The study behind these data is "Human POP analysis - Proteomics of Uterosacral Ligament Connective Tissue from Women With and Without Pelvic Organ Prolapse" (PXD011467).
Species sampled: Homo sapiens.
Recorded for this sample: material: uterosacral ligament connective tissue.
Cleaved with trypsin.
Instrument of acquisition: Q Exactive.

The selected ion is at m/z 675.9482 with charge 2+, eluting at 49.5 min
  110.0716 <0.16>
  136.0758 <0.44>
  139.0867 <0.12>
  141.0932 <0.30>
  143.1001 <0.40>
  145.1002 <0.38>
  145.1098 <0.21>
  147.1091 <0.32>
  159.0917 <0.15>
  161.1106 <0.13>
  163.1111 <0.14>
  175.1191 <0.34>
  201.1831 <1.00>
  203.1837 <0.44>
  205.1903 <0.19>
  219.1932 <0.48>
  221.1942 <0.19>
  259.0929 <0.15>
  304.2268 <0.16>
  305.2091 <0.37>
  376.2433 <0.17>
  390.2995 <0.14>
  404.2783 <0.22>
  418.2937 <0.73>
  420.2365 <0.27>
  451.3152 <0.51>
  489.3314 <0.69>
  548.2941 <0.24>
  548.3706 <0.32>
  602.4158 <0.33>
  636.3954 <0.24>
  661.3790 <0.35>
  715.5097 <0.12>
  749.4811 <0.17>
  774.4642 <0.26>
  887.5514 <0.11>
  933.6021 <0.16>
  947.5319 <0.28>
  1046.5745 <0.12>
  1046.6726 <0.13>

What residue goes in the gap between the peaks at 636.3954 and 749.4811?
Measured gap 113.0857 versus residue mass 113.0841: a match to leucine or isoleucine (L/I).

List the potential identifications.
1. [iTRAQ8plex]-LAILGGAK[iTRAQ8plex]	98%

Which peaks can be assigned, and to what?
418.2937 b1 | 489.3314 b2 | 451.3152 y1 | 305.2091 whole tag | 602.4158 b3 | 636.3954 y4 | 749.4811 y5 | 933.6021 y7 | 390.2995 a1 | 715.5097 b4

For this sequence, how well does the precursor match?
The m/z calculates to 675.9501, so the error is -2.8 ppm.

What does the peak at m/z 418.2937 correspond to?
m/z 418.2937 is identified as b1, representing the first residue (L), charge 1+.